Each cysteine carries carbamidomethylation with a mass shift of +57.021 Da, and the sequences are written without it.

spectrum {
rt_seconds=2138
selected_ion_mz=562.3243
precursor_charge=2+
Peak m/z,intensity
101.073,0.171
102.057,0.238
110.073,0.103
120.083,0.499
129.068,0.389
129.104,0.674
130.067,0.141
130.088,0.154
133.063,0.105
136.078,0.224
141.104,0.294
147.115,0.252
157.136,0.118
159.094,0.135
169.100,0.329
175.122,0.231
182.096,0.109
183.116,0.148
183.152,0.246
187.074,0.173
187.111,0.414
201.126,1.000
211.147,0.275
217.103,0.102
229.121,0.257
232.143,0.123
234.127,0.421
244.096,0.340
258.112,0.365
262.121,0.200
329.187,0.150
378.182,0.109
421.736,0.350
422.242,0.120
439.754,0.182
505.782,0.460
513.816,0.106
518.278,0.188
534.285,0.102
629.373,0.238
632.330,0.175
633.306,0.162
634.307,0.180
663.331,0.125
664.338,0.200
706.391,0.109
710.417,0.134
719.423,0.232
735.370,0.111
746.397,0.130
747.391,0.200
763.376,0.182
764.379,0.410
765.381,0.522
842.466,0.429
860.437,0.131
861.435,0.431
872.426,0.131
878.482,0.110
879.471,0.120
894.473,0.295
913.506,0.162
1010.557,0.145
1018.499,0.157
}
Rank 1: IPAPIHSFKN
Match confidence: almost certain, 99%
Alternatives: nothing close
Modifications: none; Formula: C53H82N14O13; Calculated monoisotopic mass: 1122.6186 Da; Error: +13.8 ppm; Share of listed intensity explained: 19%; Bond coverage: 5 of 9; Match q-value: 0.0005; Order not shown by the fragments: P4-I5, H6-K9
Marked peaks: 110.073 -> immonium H, 120.083 -> immonium F, 133.063 -> y1, 183.152 -> a2, 211.147 -> b2, 421.736 -> y7++, 505.782 -> y9++, 632.330 -> y5, 842.466 -> y7, 913.506 -> y8, 1010.557 -> y9

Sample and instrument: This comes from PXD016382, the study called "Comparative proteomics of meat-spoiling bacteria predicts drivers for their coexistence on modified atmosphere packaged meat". Conditions of this sample: material: bacterial cells; medium: meat simulation medium; time: exponential growth phase. Peptides were generated by digestion with trypsin. Fragmentation by HCD; spectra measured on Q Exactive HF-X.